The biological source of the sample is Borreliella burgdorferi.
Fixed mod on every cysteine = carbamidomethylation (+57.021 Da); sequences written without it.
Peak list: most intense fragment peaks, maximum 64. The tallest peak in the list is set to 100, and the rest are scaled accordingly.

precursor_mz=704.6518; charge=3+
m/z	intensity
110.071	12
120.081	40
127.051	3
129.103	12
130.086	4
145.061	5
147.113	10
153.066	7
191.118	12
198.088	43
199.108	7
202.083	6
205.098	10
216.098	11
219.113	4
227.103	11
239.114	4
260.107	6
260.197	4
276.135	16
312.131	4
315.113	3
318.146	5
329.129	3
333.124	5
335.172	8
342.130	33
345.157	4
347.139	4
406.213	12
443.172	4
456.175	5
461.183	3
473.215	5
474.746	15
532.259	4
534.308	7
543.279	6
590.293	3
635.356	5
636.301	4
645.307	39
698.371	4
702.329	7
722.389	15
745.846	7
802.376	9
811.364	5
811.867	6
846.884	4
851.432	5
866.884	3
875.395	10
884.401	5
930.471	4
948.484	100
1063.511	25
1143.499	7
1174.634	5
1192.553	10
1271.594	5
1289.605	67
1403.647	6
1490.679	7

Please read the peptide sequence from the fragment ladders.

Taking the precursor at m/z 704.6518 with its charge of 3+, we get a neutral mass of 2110.934 Da.

We read the y series from the C-terminus, starting from water plus a proton (19.018):
y1 147.113: +128.095 = K
y3 406.213: +259.100 = possibly C(+57.02) + V, or M + Q
y4 534.308: +128.095 = K
y5 635.356: +101.048 = T
y6 722.389: +87.033 = S
y7 851.432: +129.043 = E
y8 948.484: +97.052 = P
y9 1063.511: +115.027 = D
y10 1192.553: +129.042 = E
y11 1289.605: +97.052 = P
y12 1403.647: +114.042 = N
y13 1490.679: +87.032 = S
Between the last y ion and the whole peptide (MH+): 621.26 = residues left unassigned

From the N-terminus, the b series, with one proton (1.007) as its origin:
b2 145.061: +144.054 = possibly G + S
b3 216.098: +71.037 = A

From b 216.098, y 1490.679 and the neutral mass: 406.17 = residues left unassigned

From these steps alone: [gap 144.054]A[gap 406.17]SNPEDPESTK[gap 259.100]K.

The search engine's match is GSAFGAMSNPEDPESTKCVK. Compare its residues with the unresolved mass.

Gap 144.054 -> GS (144.053)
Gap 406.17 -> FGAM (406.167)
Gap 259.100 -> C[+57.0215]V (259.099)
Its calculated mass is 2110.930 Da, and the precursor gives 2110.934.

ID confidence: 0.99
Fragment assignments: imm. F 120.081, b2-H2O 127.051, y1-H2O 129.103, y1-NH3 130.086, b2 145.061, y1 147.113, internal-AF-CO 191.118, b3-H2O 198.088, internal-PE-CO 199.108, internal-SN 202.083, internal-FG 205.098, b3 216.098, internal-AF 219.113, internal-PE 227.103, internal-CV 260.107, internal-AFG 276.135, internal-MSN-H2O 315.113, internal-MSN 333.124, internal-PED 342.130, b4-H2O 345.157, internal-GAMS 347.139, y3 406.213, internal-NPED 456.175, b6-H2O 473.215, y8^2 474.746, y9^2 532.259, y4 534.308, internal-PESTK 543.279, y5 635.356, y11-H2O^2 636.301, y11^2 645.307, y12^2 702.329, y6 722.389, y13^2 745.846, y14^2 811.364, y14^2 M+1 811.867, y15^2 846.884, y7 851.432, y16-NH3^2 866.884, y16^2 875.395, y8-H2O 930.471, y8 948.484, y9 1063.511, y10 1192.553, y11-H2O 1271.594, y11 1289.605, y12 1403.647, y13 1490.679